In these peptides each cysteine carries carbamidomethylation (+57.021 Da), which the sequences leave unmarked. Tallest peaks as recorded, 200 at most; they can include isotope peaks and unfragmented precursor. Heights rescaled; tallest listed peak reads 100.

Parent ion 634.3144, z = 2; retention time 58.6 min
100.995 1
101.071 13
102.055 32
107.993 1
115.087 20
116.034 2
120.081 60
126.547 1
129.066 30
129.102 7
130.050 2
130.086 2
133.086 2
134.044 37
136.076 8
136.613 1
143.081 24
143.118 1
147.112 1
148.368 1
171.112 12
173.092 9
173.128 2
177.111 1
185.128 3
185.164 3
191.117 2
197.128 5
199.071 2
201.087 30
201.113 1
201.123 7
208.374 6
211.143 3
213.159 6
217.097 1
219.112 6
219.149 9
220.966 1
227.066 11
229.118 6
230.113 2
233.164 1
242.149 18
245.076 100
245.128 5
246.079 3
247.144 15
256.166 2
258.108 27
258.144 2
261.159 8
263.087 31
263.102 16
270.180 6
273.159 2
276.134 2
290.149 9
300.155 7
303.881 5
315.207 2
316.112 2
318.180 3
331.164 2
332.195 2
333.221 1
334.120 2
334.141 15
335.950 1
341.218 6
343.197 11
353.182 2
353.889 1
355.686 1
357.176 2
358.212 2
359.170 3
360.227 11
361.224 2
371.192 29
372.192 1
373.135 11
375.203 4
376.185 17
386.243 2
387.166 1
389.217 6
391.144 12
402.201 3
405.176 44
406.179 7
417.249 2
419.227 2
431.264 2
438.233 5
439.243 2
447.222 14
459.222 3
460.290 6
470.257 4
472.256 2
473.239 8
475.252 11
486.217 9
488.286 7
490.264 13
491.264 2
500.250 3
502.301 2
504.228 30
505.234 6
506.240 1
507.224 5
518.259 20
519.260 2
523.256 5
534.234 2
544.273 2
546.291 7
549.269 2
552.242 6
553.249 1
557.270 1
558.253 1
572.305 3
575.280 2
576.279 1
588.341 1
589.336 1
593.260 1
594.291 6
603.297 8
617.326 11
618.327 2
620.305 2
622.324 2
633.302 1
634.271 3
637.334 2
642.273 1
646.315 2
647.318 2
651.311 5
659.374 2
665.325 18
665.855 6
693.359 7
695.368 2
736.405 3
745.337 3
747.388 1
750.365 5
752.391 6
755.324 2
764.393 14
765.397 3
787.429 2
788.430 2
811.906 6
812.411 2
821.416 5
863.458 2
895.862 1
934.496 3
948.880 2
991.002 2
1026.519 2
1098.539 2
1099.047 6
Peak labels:
134.04 y1 +D
263.09 y2 +E
334.12 y3 +A
391.14 y4 +G
504.23 y5 +L
603.30 y6 +V
750.37 y7 +F
143.08 b2 +AA
290.15 b3 +F
405.18 b4 +D
518.26 b5 +I
665.33 b6 +F
764.39 b7 +V
934.50 b9 +LG
116.03 y1-H2O
245.08 y2-H2O
316.11 y3-H2O
373.14 y4-H2O
486.22 y5-H2O
387.17 b4-H2O
500.25 b5-H2O
647.32 b6-H2O
115.09 a2
490.26 a5
637.33 a6
736.41 a7
101.07 int GA-CO
129.07 int GA
143.12 int LG-CO
171.11 int LG
173.09 int AE-CO
185.16 int VL-CO
191.12 int AF-CO
201.09 int AE
201.12 int DI-CO
213.16 int VL
219.11 int AF
219.15 int FV-CO
229.12 int DI
233.16 int IF-CO
242.15 int LGA
247.14 int FV
258.11 int GAE
261.16 int IF
263.10 int FD
270.18 int VLG
334.14 int AFD
341.22 int VLGA
360.23 int IFV
371.19 int LGAE
376.19 int FDI
417.25 int FVLG
447.22 int AFDI
475.25 int DIFV
523.26 int FDIF
102.06 immonium E
120.08 immonium F
246.08 y2-H2O 13C
372.19 int LGAE 13C
406.18 b4 13C
491.26 a5 13C
505.23 y5 13C
506.24 y5 13C2
519.26 b5 13C
765.40 b7 13C
Candidate: AAFDIFVLGAED
Certainty: 99%
Monoisotopic mass: 1266.6132 Da
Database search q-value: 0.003
Protein: Troponin C, slow skeletal and cardiac muscles (TNNC1, P63316)
Position in protein: 22-33
Measured neutral mass: 1266.614 Da
Peptide ends: one end was not made by the enzyme

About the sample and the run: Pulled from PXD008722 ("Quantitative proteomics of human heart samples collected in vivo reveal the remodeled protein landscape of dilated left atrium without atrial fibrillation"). The sample was taken from Homo sapiens. The sample: material: right atrium biopsy; clinical group: mitral valve regurgitation; fraction: 3. Proteolytic enzyme: trypsin. Fragmentation by HCD; spectra measured on Q Exactive.